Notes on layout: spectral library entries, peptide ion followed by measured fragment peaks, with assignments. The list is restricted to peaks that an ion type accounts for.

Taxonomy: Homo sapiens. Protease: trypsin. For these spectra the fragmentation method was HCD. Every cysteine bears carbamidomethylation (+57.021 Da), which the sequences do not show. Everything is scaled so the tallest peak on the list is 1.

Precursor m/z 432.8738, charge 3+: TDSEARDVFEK
102.055 = 0.28 (imm(E))
120.081 = 0.81 (imm(F))
129.102 = 0.70 (y1-H2O+)
130.086 = 0.63 (y1-NH3+)
147.113 = 0.77 (y1+)
189.087 = 0.49 (a2+)
199.072 = 0.08 (b2-H2O+)
217.082 = 0.45 (b2+)
258.145 = 0.36 (y2-H2O+)
276.155 = 0.17 (y2+)
423.224 = 0.14 (y3+)
497.252 = 0.11 (y8++)
522.294 = 0.13 (y4+)
531.762 = 0.09 (y9-H2O++)
540.769 = 1.00 (y9++)
589.278 = 0.20 (y10-H2O++)
598.284 = 0.81 (y10++)
1021.449 = 0.10 (b9+)
Posterior probability: 99%

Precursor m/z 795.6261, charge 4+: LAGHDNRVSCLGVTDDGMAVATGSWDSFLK
104.053 = 0.33 (imm(M))
110.071 = 0.09 (imm(H))
120.081 = 0.13 (imm(F))
129.102 = 0.11 (y1-H2O+)
130.086 = 0.07 (y1-NH3+)
143.118 = 0.07 (internal LG-CO)
147.112 = 0.14 (y1+)
159.092 = 0.09 (imm(W))
171.112 = 0.07 (internal LG)
173.092 = 0.07 (internal AT)
173.128 = 0.04 (internal VT-CO)
201.123 = 0.05 (internal VT)
260.196 = 0.06 (y2+)
407.263 = 0.05 (y3+)
494.234 = 0.05 (b5+)
494.297 = 0.12 (y4+)
589.939 = 0.05 (b17+++)
609.323 = 0.07 (y5+)
612.302 = 0.06 (b11++)
640.811 = 0.19 (b12++)
690.344 = 0.23 (b13++)
740.869 = 0.10 (b14++)
798.379 = 0.09 (b15++)
855.891 = 0.11 (b16++)
875.408 = 0.07 (b17-H2O++)
875.893 = 0.05 (b17-NH3++)
882.435 = 0.11 (y7+)
884.405 = 1.00 (b17++)
939.455 = 0.34 (y8+)
941.438 = 0.07 (y18-H2O++)
949.925 = 0.31 (b18++)
976.937 = 0.06 (b19-NH3++)
985.445 = 0.40 (b19++)
1034.977 = 0.05 (b20++)
1040.502 = 0.34 (y9+)
1093.531 = 0.13 (y10-H2O+)
1111.538 = 0.36 (y10+)
1192.607 = 0.04 (y11-H2O+)
1210.602 = 0.06 (y11+)
1223.596 = 0.05 (b11+)
1281.649 = 0.05 (y12+)
1379.681 = 0.05 (b13+)
Posterior probability: 99%